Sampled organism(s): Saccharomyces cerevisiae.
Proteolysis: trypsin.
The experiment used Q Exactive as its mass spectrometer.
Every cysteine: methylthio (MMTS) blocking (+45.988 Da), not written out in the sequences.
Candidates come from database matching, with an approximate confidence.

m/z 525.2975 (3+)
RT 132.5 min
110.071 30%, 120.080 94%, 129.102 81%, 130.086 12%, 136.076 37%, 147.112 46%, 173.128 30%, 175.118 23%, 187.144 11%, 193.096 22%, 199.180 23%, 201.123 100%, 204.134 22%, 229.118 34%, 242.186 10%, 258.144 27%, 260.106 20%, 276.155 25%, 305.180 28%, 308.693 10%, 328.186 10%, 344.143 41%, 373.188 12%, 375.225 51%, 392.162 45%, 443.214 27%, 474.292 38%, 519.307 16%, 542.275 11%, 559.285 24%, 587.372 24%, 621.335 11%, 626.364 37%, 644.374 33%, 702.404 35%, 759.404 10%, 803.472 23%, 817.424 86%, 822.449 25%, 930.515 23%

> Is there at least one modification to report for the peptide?
The answer is no.

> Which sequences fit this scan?
1) IKTPGFLDDLVVEK (prob. 0.99)

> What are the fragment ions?
120.080 → Imm-F
129.102 → y1-H2O
130.086 → y1-NH3
147.112 → y1
201.123 → internal LD-CO
229.118 → internal LD
242.186 → b2
258.144 → y2-H2O
276.155 → y2
328.186 → internal DLV
344.143 → internal LDD
375.225 → y3
443.214 → internal DDLV
474.292 → y4
559.285 → y10-NH3^2
587.372 → y5
626.364 → b6-H2O
644.374 → b6
702.404 → y6
817.424 → y7
930.515 → y8